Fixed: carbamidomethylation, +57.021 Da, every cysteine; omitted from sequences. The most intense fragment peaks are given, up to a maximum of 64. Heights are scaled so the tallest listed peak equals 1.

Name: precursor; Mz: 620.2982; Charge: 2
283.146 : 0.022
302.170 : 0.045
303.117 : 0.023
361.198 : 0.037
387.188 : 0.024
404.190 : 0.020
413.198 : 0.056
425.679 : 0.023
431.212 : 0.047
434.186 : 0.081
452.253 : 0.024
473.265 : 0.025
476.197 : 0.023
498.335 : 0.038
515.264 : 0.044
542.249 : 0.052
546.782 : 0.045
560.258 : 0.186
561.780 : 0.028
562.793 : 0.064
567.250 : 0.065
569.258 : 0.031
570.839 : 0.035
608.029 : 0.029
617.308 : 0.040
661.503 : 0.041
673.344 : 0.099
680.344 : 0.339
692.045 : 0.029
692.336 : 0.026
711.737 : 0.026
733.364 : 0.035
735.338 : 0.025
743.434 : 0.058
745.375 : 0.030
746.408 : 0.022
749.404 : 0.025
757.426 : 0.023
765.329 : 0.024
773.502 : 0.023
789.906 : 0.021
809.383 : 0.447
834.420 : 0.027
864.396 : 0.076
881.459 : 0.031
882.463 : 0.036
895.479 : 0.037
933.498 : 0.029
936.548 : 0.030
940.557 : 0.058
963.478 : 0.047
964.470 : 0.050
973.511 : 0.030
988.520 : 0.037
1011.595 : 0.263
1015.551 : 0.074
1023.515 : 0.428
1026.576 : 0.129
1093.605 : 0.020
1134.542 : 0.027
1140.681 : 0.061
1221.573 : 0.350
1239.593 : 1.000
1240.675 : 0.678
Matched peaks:
m/z 404.190: y3
m/z 413.198: b3-18
m/z 431.212: b3
m/z 515.264: internal IYTH
m/z 542.249: b4-18
m/z 560.258: b4
m/z 562.793: y8^2+
m/z 567.250: y4
m/z 673.344: b5
m/z 680.344: y5
m/z 809.383: y6
m/z 1023.515: y7
m/z 1239.593: prec
Candidates:
#1 DTK(+86.04)EIYTHF [good]
Molecular formula: C57H82N12O19
Theoretical neutral mass: 1238.5819 Da
Mass error: -0.1 ppm
Share of listed intensity explained: 48%
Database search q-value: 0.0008
Peptide ends: one end was not made by the enzyme
Order taken from the database: T7-F9

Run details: Biological source: Mus musculus. Sample conditions: material: kidney. Proteolysis: trypsin. Recorded on timsTOF Pro. Where isotope peaks gave a fragment's charge, it was converted to its singly charged m/z.